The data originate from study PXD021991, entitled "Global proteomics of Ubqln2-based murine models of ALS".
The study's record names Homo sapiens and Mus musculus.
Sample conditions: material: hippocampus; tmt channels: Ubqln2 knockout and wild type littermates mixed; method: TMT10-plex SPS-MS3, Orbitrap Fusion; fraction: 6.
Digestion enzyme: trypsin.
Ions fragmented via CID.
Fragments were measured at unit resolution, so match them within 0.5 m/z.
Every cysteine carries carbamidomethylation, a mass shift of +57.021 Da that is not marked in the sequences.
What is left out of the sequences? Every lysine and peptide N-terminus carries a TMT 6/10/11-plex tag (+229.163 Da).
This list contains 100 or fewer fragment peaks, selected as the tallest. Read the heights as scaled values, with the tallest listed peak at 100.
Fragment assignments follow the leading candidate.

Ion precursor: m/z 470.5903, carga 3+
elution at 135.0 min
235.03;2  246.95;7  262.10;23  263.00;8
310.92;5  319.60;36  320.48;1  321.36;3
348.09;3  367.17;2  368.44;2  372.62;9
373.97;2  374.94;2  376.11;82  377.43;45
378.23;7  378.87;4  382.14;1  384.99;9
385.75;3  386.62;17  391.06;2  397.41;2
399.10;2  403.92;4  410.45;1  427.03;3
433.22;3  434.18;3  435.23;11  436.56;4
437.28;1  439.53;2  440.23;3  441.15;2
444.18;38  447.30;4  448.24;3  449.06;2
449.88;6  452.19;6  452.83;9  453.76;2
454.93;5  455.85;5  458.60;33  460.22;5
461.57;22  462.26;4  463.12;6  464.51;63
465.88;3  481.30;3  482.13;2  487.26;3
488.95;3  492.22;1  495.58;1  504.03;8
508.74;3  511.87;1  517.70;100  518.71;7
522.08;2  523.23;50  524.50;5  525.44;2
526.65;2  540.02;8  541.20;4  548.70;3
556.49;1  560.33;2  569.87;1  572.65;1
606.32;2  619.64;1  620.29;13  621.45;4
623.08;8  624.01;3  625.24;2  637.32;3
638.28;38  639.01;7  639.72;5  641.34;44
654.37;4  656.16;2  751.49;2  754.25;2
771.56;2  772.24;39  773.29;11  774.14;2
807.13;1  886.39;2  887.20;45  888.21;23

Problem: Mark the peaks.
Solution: {"y1": 376.11, "y2": 523.23, "y2(2+)": 262.10, "y3": 638.28, "y3(2+)": 319.60, "y4(2+)": 384.99, "b3": 641.34, "b4": 772.24, "b4(2+)": 386.62, "b5": 887.20, "b5(2+)": 444.18, "b6(2+)": 517.70, "y3-H2O": 620.29, "b5-H2O(2+)": 435.23, "parent-H2O(3+)": 464.51, "y3-H2O+i": 621.45, "b4+i": 773.29, "b5+i": 888.21}

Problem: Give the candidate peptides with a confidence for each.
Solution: YFTMDFK, probability 0.98

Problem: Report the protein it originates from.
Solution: Pituitary adenylate cyclase-activating polypeptide type I receptor (Adcyap1r1, P70205, Mus musculus), residues 451 to 457.